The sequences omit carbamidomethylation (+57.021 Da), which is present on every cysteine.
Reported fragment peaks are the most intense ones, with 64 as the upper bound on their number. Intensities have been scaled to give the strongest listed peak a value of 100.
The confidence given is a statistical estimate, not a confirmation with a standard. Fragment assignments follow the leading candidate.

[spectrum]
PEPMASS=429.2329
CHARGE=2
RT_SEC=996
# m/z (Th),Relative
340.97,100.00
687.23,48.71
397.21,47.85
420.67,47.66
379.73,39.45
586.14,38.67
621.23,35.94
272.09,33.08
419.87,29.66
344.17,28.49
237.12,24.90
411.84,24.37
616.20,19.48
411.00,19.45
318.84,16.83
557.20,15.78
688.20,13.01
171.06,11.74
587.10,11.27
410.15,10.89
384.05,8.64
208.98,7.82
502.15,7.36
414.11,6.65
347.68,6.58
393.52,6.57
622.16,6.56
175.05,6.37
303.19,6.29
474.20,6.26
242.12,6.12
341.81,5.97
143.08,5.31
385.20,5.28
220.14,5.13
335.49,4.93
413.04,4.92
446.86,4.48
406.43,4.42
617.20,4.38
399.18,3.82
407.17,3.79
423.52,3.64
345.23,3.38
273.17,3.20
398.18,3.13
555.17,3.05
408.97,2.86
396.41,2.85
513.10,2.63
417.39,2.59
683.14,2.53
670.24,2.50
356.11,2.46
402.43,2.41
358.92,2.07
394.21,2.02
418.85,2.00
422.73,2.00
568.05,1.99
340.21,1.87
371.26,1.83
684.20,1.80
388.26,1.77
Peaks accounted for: 175.05: y1; 303.19: y2; 502.15: y4; 616.20: y5; 687.23: y6; 344.17: y6^2; 171.06: b2; 242.12: b3; 356.11: b4; 555.17: b6; 683.14: b7; 414.11: y3-NH3; 670.24: y6-NH3; 410.15: b5-NH3; 143.08: a2; 617.20: y5 13C; 688.20: y6 13C
Putative peptide: AVANAQQR [99%]
Backbone bonds with an ion: 5 of 7 | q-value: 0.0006 | Taxon: Escherichia coli | Observed mass: 856.451 Da | Order not shown by the fragments: A1-V2, A5-Q6

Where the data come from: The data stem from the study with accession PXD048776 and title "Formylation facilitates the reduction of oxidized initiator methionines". Species sampled: Escherichia coli. Sample conditions: method: C18 nanoLC, Orbitrap Fusion Lumos, positive mode, DDA CID. The proteins were cleaved with trypsin. Dissociation method: CID. Fragments were measured at unit resolution, so match them within 0.5 m/z.